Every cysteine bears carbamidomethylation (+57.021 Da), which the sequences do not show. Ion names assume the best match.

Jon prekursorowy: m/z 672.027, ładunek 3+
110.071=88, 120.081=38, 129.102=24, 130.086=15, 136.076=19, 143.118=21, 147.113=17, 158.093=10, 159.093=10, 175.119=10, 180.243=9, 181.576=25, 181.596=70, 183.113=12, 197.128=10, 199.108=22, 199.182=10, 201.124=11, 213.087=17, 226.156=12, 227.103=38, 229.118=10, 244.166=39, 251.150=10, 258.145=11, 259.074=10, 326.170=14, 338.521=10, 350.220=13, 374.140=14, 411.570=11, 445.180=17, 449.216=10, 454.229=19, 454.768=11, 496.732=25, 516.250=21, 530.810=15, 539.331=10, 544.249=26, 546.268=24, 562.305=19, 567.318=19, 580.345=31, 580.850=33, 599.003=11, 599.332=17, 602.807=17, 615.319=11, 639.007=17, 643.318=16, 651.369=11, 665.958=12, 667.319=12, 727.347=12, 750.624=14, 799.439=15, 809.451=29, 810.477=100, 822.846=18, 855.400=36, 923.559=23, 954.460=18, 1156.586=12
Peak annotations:
- imm. H, 110.071
- y1-H2O+, 129.102
- y1-NH3+, 130.086
- y1+, 147.113
- b2+, 197.128
- y2-H2O+, 226.156
- y2+, 244.166
- b3+, 326.170
- internal-VHL, 350.220
- internal-PEM[Oxidation], 374.140
- internal-PDVH, 449.216
- internal-PEVQ, 454.229
- a5+, 516.250
- y9++, 530.810
- b5+, 544.249
- b10++, 546.268
- internal-PEVQL, 567.318
- y10++, 580.345
- y10++ isotope, 580.850
- b11++, 602.807
- a6+, 615.319
- y17+++, 639.007
- b6+, 643.318
- y7+, 810.477
- b8+, 855.400
- y8+, 923.559
- b9+, 954.460
Proposed sequence: VPEM[Oxidation]AVPDVHLPEVQLPK
P(correct): 0.98
Next best: n/a
PTMs: oxidation on M4; Molecular formula: C91H148N22O27S; Theoretical neutral mass: 2013.0605 Da; Explained intensity: 52%; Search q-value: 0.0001; Organism: Homo sapiens; Order not fixed by the main ion series: M4-A5, P7-D8, P12-L16

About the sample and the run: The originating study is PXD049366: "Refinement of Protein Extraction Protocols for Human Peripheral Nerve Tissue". Species of origin: Homo sapiens. The sample: material: sural nerve tissue, fresh frozen; extract: RIPA buffer, Bullet Blender. The digest was prepared with trypsin. Note that the data were acquired on Orbitrap Eclipse with HCD fragmentation.